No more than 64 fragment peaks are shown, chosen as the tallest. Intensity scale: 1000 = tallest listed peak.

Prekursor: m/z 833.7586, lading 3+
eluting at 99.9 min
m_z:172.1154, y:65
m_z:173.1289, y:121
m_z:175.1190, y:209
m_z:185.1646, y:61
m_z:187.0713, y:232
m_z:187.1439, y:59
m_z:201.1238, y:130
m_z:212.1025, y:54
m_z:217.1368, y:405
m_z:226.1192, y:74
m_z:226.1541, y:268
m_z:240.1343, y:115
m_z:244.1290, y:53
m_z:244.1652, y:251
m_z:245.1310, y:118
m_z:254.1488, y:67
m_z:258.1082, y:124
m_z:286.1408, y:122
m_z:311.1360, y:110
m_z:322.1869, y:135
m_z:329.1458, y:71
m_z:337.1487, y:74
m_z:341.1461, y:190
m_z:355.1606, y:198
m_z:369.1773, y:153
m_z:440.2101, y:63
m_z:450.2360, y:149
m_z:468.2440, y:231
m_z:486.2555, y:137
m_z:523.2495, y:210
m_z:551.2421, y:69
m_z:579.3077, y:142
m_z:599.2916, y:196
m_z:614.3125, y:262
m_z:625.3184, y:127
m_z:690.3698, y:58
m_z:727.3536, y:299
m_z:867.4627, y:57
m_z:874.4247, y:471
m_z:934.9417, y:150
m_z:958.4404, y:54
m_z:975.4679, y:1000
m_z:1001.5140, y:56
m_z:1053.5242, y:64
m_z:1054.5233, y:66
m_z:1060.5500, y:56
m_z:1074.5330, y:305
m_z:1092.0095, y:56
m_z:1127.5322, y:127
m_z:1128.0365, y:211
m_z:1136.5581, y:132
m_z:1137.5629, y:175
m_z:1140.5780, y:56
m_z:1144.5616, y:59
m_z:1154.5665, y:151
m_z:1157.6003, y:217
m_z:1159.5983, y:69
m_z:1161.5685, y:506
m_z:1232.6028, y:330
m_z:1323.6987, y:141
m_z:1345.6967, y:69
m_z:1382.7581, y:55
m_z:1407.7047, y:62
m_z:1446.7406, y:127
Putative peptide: EGVSIQPENVTLASVTFQNYFR (very high)
Calculated mass: 2498.2442 Da
Error: +3.9 ppm
Intensity explained: 60%
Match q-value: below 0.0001
Protein match: Protein translocase subunit SecA (secA, A1B592)
Species: Paracoccus denitrificans
Observed mass: 2498.254 Da
Order not shown by the fragments: E1-G2, S4-I5, P7-V10, N19-Y20
Peak annotations:
  975.4679 y7+
  1161.5685 y9+
  874.4247 y6+
  1232.6028 y10+
  1074.5330 y8+
  727.3536 y5+
  614.3125 b6+
  187.0713 b2+
  468.2440 b5-H2O+
  175.1190 y1+
  355.1606 b4-H2O+
  599.2916 y4+
  341.1461 internal PEN
  1137.5629 b11-H2O+ isotope
  1154.5665 b11+
  486.2555 b5+
  322.1869 y2+
  1136.5581 b11-H2O+
  201.1238 internal SI
  1446.7406 y12+
  286.1408 b3+
  173.1289 internal SI-CO
  226.1192 internal QP
  1345.6967 y11+
  1054.5233 b10+ isotope
  1053.5242 b10+
  1407.7047 b14-H2O+
  958.4404 y7-NH3+
  244.1290 internal GVS

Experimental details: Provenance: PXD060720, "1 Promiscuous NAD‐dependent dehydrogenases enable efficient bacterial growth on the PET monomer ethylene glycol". Source species: Paracoccus denitrificans SD1. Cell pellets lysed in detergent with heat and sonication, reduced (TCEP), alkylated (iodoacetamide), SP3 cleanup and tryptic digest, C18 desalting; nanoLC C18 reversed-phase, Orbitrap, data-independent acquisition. Sample conditions: material: cells. Digest: trypsin. Instrument: Orbitrap Exploris 480 (fragmentation by HCD).